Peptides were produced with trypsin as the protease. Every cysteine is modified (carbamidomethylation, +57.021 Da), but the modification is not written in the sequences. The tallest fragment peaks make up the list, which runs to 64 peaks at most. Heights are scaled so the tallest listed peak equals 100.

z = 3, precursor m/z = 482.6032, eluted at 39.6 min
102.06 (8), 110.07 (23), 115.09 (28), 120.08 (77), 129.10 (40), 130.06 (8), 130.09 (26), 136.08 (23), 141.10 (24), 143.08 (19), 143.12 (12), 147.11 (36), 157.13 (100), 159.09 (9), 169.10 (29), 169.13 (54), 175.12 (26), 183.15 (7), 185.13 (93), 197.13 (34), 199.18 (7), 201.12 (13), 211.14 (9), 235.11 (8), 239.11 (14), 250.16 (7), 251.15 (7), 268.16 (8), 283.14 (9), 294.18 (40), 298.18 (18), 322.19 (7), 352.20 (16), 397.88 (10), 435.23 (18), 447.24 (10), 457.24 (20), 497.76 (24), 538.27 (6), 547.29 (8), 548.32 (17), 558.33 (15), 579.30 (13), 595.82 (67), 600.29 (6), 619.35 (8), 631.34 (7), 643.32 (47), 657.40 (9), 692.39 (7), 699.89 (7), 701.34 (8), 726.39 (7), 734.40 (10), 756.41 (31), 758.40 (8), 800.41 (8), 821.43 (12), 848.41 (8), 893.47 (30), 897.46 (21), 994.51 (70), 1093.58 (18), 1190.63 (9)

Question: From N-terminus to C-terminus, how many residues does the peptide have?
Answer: A total of 12 residues.

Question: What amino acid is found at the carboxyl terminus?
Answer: Lysine, written K.

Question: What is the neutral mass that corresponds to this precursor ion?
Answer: 1444.788 Da. Working: subtract the proton mass 1.00728 from the m/z, then multiply by 3.

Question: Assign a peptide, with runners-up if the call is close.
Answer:
1. LAAPVTHIWYFK (prob. 99%)

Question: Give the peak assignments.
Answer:
  147.11 y1
  294.18 y2
  457.24 y3
  643.32 y4
  756.41 y5
  893.47 y6
  447.24 y6(2+)
  994.51 y7
  497.76 y7(2+)
  1093.58 y8
  547.29 y8(2+)
  1190.63 y9
  595.82 y9(2+)
  631.34 y10(2+)
  185.13 b2
  129.10 y1-H2O
  130.09 y1-NH3
  157.13 a2
  115.09 internal AA-CO
  141.10 internal AP-CO
  143.08 internal AA
  169.10 internal AP
  169.13 internal PV-CO
  197.13 internal PV
  201.12 internal VT
  239.11 internal TH
  251.15 internal HI
  268.16 internal APV
  298.18 internal PVT
  352.20 internal THI
  435.23 internal PVTH
  538.27 internal THIW
  548.32 internal PVTHI
  600.29 internal HIWY
  734.40 internal PVTHIW
  110.07 immonium H
  120.08 immonium F
  136.08 immonium Y
  159.09 immonium W